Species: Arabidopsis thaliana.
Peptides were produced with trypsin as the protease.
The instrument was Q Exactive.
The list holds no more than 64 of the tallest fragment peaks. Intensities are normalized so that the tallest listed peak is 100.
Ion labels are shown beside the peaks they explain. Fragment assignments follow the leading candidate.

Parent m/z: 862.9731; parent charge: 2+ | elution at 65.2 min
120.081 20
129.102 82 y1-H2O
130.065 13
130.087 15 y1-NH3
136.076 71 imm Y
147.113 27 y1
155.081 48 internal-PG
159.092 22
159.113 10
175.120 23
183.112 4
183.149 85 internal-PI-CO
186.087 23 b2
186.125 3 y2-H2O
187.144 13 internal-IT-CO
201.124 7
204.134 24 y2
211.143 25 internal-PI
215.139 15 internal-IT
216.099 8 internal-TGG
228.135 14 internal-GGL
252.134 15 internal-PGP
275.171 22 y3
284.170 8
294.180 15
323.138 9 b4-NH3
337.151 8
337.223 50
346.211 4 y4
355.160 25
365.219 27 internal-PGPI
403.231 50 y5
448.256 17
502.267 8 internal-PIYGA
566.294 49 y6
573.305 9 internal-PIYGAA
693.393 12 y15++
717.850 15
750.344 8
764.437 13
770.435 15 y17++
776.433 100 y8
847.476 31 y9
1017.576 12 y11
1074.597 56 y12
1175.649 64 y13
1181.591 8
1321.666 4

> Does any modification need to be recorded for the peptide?
No.

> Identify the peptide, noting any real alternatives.
ANPGPITGGLAPIYGAAGK
Est. probability: 99%
Not ruled out: none found

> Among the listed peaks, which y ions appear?
y1, y2, y3, y4, y5, y6, y8, y9, y11, y12, y13, y15 and y17.

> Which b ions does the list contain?
b2.

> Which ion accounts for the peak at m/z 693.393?
The ion at m/z 693.393 is y15++, corresponding to the last 15 residues (PITGGLAPIYGAAGK), charge 2+.

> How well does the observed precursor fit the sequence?
m/z (calc) = 862.9701; error = +3.4 ppm.